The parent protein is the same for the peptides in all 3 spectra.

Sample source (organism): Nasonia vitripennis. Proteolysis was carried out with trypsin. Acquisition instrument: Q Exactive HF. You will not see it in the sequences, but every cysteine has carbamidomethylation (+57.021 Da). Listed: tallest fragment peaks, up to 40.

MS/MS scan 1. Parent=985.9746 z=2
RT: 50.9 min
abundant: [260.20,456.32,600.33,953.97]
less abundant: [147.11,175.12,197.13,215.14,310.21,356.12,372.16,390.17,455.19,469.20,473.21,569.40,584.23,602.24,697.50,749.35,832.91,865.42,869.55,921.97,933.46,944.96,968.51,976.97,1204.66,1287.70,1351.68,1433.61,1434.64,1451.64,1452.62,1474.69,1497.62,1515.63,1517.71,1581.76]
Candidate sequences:
#1 ELM(ox)TEM(ox)GYDGDKIPVIK - very high, 99%
Peaks accounted for: {"y1": 147.11, "int PV": 197.13, "a2": 215.14, "y2": 260.20, "int IPV": 310.21, "b3-H2O": 372.16, "b3": 390.17, "y4": 456.32, "b4-H2O": 473.21, "y5": 569.40, "b5-H2O": 602.24, "y6": 697.50, "y8": 869.55, "parent-CH4SO(2+)": 953.97, "parent-H2O(2+)": 976.97, "y11": 1204.66, "y12": 1351.68, "b13-CH4SO": 1451.64, "b13-H2O": 1497.62, "b13": 1515.63}

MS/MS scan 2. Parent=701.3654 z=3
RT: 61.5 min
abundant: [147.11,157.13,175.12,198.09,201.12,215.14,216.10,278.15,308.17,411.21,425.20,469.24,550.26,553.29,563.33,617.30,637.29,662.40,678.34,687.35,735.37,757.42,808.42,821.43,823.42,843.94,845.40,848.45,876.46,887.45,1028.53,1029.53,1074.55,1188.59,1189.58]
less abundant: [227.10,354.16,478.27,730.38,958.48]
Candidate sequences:
#1 GSALSALEGKNPEIGSEAIMK - very high, 99%
Peaks accounted for: {"y1": 147.11, "b3-H2O": 198.09, "int LS": 201.12, "b3": 216.10, "int PE": 227.10, "y2": 278.15, "b6-H2O": 469.24, "y6": 678.34, "y13(2+)": 687.35, "y7": 735.37, "y15(2+)": 808.42, "y16(2+)": 843.94, "y8": 848.45, "y17(2+)": 887.45, "b11": 1028.53, "b11 iso1": 1029.53, "y10": 1074.55, "y11": 1188.59}
Likely also present: VHAVVGVLGDDTDPM(ox)VTVMK [z=3] - b3 308.17, y4 478.27, b6 563.33, b7 662.40, y7 821.43

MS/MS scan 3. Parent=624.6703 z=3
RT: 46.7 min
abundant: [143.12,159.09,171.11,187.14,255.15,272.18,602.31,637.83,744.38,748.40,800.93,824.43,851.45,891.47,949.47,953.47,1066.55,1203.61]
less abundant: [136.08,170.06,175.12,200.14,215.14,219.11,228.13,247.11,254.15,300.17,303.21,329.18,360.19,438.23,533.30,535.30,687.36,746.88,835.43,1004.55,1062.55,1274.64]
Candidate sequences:
#1 GITINVAHIEYQTEKR - very high, 99%
Peaks accounted for: {"immonium Y": 136.08, "a2": 143.12, "b2": 171.11, "y1": 175.12, "int IT-CO": 187.14, "int IN-CO": 200.14, "int IT": 215.14, "int IN": 228.13, "b3-H2O": 254.15, "y2": 303.21, "int TIN": 329.18, "y4": 533.30, "y9(2+)": 602.31, "y10(2+)": 637.83, "y11(2+)": 687.36, "y12(2+)": 744.38, "y13(2+)": 800.93, "y6": 824.43, "y14(2+)": 851.45, "y7": 953.47, "y8": 1066.55, "y9": 1203.61, "y10": 1274.64}
Likely also present: WLNSPNVYQK [z=2] - b2 300.17, y3 438.23, y6 748.40, y7 835.43, y8 949.47, y9 1062.55

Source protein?
Elongation factor Tu (100121273, A0A7M7H1V9).

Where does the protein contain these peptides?
GITINVAHIEYQTEKR (111-126), ELMTEMGYDGDKIPVIK (206-222), GSALSALEGKNPEIGSEAIMK (223-243).

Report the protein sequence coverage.
The sequence coverage is 54 of 472 residues, equal to 11%.